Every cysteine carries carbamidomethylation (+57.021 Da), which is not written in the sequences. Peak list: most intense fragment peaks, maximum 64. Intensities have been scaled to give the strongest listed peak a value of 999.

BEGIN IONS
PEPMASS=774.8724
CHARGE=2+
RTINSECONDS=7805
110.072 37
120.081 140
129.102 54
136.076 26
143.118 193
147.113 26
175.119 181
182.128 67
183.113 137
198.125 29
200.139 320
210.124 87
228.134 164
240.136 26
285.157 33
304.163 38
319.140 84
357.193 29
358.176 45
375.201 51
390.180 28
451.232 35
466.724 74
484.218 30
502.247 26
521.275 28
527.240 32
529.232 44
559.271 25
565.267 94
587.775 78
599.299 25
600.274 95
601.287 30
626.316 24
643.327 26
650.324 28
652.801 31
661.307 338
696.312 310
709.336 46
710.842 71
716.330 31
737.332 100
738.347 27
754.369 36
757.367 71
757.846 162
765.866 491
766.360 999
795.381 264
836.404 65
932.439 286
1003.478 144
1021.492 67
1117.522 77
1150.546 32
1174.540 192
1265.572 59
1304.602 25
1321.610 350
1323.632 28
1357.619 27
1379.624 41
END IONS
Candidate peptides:
1) QVFGNAHVMNFER [almost certain]
Modified residues: none
Calculated monoisotopic mass: 1547.7303 Da
Precursor error: -0.1 ppm
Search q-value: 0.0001
Precursor neutral mass: 1547.730 Da
Order taken from the database: none
Identified fragments: [(766.360, "prec-NH3²⁺"), (765.866, "prec-H2O²⁺"), (1321.610, "y11"), (661.307, "y11²⁺"), (200.139, "a2"), (696.312, "y5"), (932.439, "y7"), (795.381, "y6"), (1174.540, "y10"), (175.119, "y1"), (228.134, "b2"), (1003.478, "y8"), (120.081, "Imm-F"), (737.332, "b7-NH3"), (600.274, "b6-NH3"), (565.267, "y4"), (210.124, "b2-H2O"), (319.140, "int(FGN)"), (587.775, "y10²⁺"), (1117.522, "y9"), (466.724, "y7²⁺"), (710.842, "y12²⁺"), (836.404, "b8-NH3"), (375.201, "b3"), (358.176, "b3-NH3"), (304.163, "y2"), (110.072, "Imm-H"), (754.369, "b7"), (451.232, "y3"), (652.801, "y11-NH3²⁺"), (357.193, "b3-H2O"), (502.247, "y8²⁺"), (599.299, "b6-H2O")]

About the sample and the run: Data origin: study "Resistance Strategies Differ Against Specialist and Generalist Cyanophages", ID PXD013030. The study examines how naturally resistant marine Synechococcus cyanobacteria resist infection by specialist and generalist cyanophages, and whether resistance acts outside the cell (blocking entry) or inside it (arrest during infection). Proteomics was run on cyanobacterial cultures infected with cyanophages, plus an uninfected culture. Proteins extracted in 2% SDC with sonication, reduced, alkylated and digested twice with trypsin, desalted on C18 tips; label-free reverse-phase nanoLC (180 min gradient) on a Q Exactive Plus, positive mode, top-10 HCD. Conditions of this sample: organism: Synechococcus; treatment: cyanophage infection. The proteins were cleaved with trypsin. The data were collected using HCD fragmentation.